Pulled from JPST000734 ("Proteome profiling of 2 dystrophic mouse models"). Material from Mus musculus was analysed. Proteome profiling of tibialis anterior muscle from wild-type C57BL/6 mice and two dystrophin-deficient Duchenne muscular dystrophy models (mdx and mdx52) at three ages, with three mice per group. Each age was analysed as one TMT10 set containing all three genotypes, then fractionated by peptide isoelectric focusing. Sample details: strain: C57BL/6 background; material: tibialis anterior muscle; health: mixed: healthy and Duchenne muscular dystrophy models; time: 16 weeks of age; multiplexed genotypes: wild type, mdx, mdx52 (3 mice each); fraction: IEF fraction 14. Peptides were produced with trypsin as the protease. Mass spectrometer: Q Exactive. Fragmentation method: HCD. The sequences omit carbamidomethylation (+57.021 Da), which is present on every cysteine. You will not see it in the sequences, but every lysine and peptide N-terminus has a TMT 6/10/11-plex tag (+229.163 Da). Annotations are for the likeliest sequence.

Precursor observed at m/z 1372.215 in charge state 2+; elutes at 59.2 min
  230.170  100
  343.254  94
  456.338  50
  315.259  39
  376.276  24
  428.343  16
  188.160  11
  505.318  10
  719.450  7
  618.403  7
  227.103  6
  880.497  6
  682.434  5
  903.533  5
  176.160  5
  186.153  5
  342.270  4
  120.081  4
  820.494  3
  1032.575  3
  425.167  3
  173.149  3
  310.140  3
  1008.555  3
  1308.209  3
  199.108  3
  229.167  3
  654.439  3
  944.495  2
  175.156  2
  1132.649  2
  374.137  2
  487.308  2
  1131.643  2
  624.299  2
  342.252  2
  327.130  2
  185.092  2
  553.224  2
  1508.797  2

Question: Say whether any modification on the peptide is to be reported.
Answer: Yes. Modification list: oxidation on M5 and oxidation on M14.

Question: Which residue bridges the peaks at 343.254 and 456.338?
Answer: It works out to 113.084, which fits leucine or isoleucine (L/I) (residue mass 113.084).

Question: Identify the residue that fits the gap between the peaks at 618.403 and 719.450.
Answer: Subtraction gives 101.047, which matches the residue mass of threonine (T) (101.048).

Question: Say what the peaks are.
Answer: 376.276: y(1) | 505.318: y(2) | 618.403: y(3) | 719.450: y(4) | 820.494: y(5) | 343.254: b(1) | 456.338: b(2) | 682.434: b(4) | 944.495: b(6) | 487.308: y(2)-H2O | 903.533: y(6)-CH4SO | 1032.575: y(7)-CH4SO | 1131.643: y(8)-CH4SO | 1508.797: y(11)-CH4SO | 880.497: b(6)-CH4SO | 1008.555: b(7)-CH4SO | 315.259: a(1) | 428.343: a(2) | 654.439: a(4) | 199.108: int(PE-CO) | 227.103: int(PE) | 374.137: int(PEM[Oxidation]) | 120.081: imm(F) | 230.170: intact tag | 1132.649: y(8)-CH4SO isotope

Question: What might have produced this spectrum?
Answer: LIPEM[Oxidation]DQVFTEVEM[Oxidation]TTLEK (confidence 0.99)

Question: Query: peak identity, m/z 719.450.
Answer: For m/z 719.450, the assignment is y(4): the last 4 residues (TLEK), charge 1+.

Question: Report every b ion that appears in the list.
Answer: b1, b2, b4 and b6.

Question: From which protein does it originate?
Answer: Hypoxia up-regulated protein 1 (Hyou1, Q9JKR6), residues 841 to 859.

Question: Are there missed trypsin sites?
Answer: Zero.